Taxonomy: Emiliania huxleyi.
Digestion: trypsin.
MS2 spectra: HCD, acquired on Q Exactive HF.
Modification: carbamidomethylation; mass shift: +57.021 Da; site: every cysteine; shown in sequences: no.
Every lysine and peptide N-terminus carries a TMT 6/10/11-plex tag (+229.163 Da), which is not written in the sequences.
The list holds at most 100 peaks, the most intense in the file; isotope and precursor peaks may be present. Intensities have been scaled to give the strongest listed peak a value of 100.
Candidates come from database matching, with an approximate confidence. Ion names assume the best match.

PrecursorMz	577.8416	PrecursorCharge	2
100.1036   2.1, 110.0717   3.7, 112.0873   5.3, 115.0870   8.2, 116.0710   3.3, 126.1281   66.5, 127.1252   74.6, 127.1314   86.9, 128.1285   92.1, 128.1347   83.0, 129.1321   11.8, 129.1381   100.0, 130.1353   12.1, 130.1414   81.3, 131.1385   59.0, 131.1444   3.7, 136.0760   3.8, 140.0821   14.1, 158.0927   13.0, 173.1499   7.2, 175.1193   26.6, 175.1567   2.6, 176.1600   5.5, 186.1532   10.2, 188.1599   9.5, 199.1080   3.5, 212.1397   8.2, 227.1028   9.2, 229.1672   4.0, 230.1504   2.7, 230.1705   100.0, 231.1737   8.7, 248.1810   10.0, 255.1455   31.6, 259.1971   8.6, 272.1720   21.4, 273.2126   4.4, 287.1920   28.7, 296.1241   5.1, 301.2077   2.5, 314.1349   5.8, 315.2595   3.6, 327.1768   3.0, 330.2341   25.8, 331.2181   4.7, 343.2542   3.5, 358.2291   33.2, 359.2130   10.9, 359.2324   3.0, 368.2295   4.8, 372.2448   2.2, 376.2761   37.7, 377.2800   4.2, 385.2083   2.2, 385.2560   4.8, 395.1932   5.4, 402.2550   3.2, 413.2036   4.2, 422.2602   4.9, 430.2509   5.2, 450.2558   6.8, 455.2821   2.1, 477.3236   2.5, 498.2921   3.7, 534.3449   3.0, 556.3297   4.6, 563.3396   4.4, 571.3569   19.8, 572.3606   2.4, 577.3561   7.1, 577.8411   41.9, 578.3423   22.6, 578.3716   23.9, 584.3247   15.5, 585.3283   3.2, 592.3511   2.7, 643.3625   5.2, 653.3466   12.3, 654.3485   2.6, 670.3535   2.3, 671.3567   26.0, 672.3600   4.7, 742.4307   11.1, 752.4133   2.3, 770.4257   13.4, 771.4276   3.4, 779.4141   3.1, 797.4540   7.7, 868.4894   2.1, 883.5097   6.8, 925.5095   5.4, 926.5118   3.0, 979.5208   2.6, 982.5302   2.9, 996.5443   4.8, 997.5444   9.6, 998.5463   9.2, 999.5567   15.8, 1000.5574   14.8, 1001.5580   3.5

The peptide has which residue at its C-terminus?
Arginine, symbol R.

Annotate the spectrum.
175.1193 is y(1), 272.1720 is y(2), 385.2560 is y(3), 571.3569 is y(5), 797.4540 is y(7), 868.4894 is y(8), 287.1920 is b(1), 358.2291 is b(2), 455.2821 is b(3), 584.3247 is b(4), 671.3567 is b(5), 770.4257 is b(6), 883.5097 is b(7), 158.0927 is y(1)-NH3, 255.1455 is y(2)-NH3, 368.2295 is y(3)-NH3, 653.3466 is b(5)-H2O, 752.4133 is b(6)-H2O, 259.1971 is a(1), 330.2341 is a(2), 556.3297 is a(4), 643.3625 is a(5), 742.4307 is a(6), 577.8411 is precursor++, 199.1080 is internal-PE-CO, 227.1028 is internal-PE, 296.1241 is internal-PES-H2O, 314.1349 is internal-PES, 413.2036 is internal-PESV, 112.0873 is R-NH3 immonium, 230.1705 is whole tag, 126.1281 is tag reporter, 127.1252 is tag reporter, 127.1314 is tag reporter, 128.1285 is tag reporter, 128.1347 is tag reporter, 129.1321 is tag reporter, 129.1381 is tag reporter, 130.1353 is tag reporter, 130.1414 is tag reporter, 131.1385 is tag reporter, 131.1444 is tag reporter, 231.1737 is whole tag M+1, 359.2324 is b(2) M+1, 572.3606 is y(5) M+1, 578.3423 is precursor++ M+1, 585.3283 is b(4) M+1, 654.3485 is b(5)-H2O M+1, 672.3600 is b(5) M+1, 771.4276 is b(6) M+1

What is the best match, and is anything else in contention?
GAPESVLPR (confidence 99%)